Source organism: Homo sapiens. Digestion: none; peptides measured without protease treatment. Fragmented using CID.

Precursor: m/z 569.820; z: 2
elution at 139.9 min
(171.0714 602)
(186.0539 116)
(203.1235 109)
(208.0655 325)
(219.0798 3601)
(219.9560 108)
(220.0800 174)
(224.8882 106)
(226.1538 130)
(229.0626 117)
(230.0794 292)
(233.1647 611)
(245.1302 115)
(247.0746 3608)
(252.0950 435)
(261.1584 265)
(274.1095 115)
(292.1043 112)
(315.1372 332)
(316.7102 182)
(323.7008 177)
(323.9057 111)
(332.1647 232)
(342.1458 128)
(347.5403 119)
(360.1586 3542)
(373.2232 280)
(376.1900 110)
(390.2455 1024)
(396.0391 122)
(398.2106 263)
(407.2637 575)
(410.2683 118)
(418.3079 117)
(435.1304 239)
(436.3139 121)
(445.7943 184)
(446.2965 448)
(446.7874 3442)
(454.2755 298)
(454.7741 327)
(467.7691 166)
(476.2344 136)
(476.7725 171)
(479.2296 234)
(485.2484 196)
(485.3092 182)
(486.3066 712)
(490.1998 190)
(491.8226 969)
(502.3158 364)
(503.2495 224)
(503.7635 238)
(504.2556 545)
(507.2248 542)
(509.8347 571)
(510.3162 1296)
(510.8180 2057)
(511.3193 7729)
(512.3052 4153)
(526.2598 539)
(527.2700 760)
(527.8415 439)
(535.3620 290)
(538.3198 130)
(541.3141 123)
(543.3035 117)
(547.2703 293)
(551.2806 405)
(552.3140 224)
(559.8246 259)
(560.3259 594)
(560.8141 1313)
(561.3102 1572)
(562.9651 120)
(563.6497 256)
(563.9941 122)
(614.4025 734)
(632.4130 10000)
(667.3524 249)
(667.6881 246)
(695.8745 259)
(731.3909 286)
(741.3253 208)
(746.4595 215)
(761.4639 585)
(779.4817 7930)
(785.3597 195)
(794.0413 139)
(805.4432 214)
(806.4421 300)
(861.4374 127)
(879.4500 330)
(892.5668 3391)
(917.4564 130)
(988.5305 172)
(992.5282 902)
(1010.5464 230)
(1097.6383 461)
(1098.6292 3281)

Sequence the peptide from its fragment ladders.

Charge 2+ and m/z 569.820 put the neutral mass of the precursor at 1137.625 Da.

y ladder from the C-terminus, baseline water + proton = 19.018:
y? 407.2637: +388.2459 = an open gap
y? 535.3620: +128.0983 = K
y? 632.4130: +97.0510 = P
y? 779.4817: +147.0687 = F
y? 892.5668: +113.0851 = L/I
Subtract the last y ion from the whole peptide (MH+): 246.07 = a gap consistent with D + M

The b series goes from the N-terminus, and its starting value is a proton (1.007):
b2 247.0746: +246.0673 = a gap consistent with D + M
b3 360.1586: +113.0840 = L/I
b4 507.2248: +147.0662 = F
b? 879.4500: +372.2252 = an open gap
b? 992.5282: +113.0782 = L/I
From the last b ion up to MH+ less water: 128.09 = K

The complement of y 407.2637 lies 147.07 from b 879.4500: F

Combined: [gap 246.0673]LFPKFLK. These steps give only the mass of each gap. L = Leu or Ile.

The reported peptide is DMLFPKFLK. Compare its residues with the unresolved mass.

246.0673 Da is DM, whose residues add up to 246.067.
Total: 1137.626 Da calculated, 1137.625 Da from the precursor.

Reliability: almost certain, 99%
Fragment annotation: y5 (632.4130), y6 (779.4817), y8^2+ (512.3052), b2 (247.0746), a2 (219.0798), b3 (360.1586), y7^2+ (446.7874), y7 (892.5668), precursor-NH3^2+ (561.3102), precursor-H2O^2+ (560.8141), y6^2+ (390.2455), b8 (992.5282), internal-LFPK (486.3066), internal-LF-CO (233.1647), y3 (407.2637), b4 (507.2248), b7 (879.4500), y4 (535.3620), internal-FPK (373.2232), internal-LF (261.1584), a4 (479.2296), a3 (332.1647), y5^2+ (316.7102), internal-PK (226.1538), b3-H2O (342.1458), b7-H2O (861.4374), b2-H2O (229.0626), internal-ML (245.1302)